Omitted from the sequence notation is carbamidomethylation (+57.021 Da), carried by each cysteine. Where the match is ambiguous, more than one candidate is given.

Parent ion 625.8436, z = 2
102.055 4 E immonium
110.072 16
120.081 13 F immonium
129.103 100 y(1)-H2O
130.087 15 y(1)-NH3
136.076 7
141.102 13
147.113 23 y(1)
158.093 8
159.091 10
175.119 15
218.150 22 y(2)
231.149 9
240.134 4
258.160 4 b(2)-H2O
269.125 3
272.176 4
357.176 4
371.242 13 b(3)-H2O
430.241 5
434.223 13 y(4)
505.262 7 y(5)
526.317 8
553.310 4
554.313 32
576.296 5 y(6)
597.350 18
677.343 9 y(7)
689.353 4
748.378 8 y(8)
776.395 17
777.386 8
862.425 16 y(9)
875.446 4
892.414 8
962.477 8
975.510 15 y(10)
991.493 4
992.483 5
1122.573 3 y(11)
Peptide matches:
* KFLNATAASEAK	secure, 99%
Mods: none; Theoretical neutral mass: 1249.6667 Da; Precursor error: +4.8 ppm; Cleavages seen: 10 of 11; Protein match: Small ribosomal subunit protein mS45 (mrps35, Q7SHB2); Location: 268-279; Organism: Neurospora crassa; Observed mass: 1249.673 Da

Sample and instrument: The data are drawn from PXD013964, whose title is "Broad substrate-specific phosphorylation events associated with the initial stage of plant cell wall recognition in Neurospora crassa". Sample source (organism): Neurospora crassa. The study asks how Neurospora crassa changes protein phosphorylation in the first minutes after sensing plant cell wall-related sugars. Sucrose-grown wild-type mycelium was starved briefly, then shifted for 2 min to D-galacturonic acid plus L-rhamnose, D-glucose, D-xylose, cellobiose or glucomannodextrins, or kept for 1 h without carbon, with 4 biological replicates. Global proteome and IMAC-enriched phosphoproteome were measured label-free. Sample conditions: strain: FGSC 2489; genotype: wild type; medium: Vogel's salts, pre-grown on 2% sucrose; treatment: D-galacturonic acid + L-rhamnose; dose: 1 mM each; time: 2 minute. Proteins were cut into peptides with trypsin. Instrument = Q Exactive.